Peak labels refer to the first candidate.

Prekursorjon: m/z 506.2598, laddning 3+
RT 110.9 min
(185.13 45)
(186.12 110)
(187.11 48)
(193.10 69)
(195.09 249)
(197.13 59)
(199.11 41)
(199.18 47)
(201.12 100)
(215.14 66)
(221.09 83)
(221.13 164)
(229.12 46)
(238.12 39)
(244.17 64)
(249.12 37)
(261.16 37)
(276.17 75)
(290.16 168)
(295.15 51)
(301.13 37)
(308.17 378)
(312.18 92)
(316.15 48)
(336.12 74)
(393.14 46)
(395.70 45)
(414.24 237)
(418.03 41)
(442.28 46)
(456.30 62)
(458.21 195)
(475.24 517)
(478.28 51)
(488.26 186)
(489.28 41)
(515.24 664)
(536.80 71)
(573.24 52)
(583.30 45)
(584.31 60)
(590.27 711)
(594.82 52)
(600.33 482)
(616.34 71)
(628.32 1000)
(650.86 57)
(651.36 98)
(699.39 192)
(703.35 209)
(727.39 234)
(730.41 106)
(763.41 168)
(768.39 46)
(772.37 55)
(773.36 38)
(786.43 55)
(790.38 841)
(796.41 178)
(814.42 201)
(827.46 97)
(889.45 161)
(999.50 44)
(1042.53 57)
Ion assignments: y2+ +HR (312.18); y3+ +Y (475.24); y3++ (238.12); y4+ +D (590.27); y5+ +I (703.35); y6+ +S (790.38); y6++ (395.70); y7+ +V (889.45); b3+ +RWD (458.21); b4+ +G (515.24); b5+ +I (628.32); b6+ +V (727.39); b7+ +S (814.42); b9+ +ID (1042.53); y2-NH3+ (295.15); y4-NH3+ (573.24); y6-H2O+ (772.37); y6-NH3+ (773.36); b7-H2O+ (796.41); a5+ (600.33); a6+ (699.39); a7+ (786.43); internal VS (187.11); internal SI (201.12); internal ID (229.12); internal YH (301.13); internal SID (316.15)
Peptide: RWDGIVSIDYHR
Match probability: 0.99
Competing matches: none
Modified residues: none; Chemical formula: C68H101N21O19; Protein: Polysulfide reductase, subunit B, putative (CT2241, Q8KAC2); Observed mass: 1515.758 Da; Order not shown by the fragments: R1-D3, H11-R12

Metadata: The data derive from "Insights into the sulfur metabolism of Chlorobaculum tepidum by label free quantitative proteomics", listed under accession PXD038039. The biological source of the sample is Chlorobaculum tepidum TLS. Protein digestion was performed with trypsin. Fragmentation | HCD.